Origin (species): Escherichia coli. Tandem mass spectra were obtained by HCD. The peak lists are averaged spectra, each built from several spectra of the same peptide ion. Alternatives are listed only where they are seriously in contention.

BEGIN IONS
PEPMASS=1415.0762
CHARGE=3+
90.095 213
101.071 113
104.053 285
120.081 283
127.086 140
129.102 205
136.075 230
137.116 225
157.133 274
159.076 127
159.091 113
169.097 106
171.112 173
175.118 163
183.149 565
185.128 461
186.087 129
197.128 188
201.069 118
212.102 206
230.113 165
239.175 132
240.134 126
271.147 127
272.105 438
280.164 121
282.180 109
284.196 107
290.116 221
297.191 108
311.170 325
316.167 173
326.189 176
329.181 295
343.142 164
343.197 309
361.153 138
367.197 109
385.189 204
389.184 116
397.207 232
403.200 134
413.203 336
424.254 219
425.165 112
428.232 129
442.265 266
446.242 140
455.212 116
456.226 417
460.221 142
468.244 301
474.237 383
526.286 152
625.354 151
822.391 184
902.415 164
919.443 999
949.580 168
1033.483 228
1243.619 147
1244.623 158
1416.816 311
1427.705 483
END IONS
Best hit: ALMSAVPIPDPDLEKNKTIQLLEGELPSPINPPSGC[Carbamidomethyl]VFR (0.90)
Mods: carbamidomethylation on C36
Molecular formula: C189H308N48O58S2
Calculated monoisotopic mass: 4242.2069 Da
Backbone bonds with an ion: 10 of 38
From protein: Oligopeptide transport ATP-binding protein OppF (oppF, P77737)
Position in protein: 263-301
Organism: Escherichia coli
Fragment annotation: 175.118 (y1), 822.391 (y7), 919.443 (y8), 460.221 (y8++), 1033.483 (y9), 1243.619 (y11), 1427.705 (y13), 185.128 (b2), 316.167 (b3), 403.200 (b4), 474.237 (b5), 902.415 (y8-NH3), 385.189 (b4-H2O), 456.226 (b5-H2O), 157.133 (a2), 446.242 (a5), 272.105 (internal-MSA-H2O), 290.116 (internal-MSA), 343.197 (internal-TIQ), 389.184 (internal-MSAV), 397.207 (internal-GELP), 425.165 (internal-PDPD), 455.212 (internal-PDLE), 101.071 (imm(Q)), 104.053 (imm(M)), 120.081 (imm(F)), 1244.623 (y11 M+1)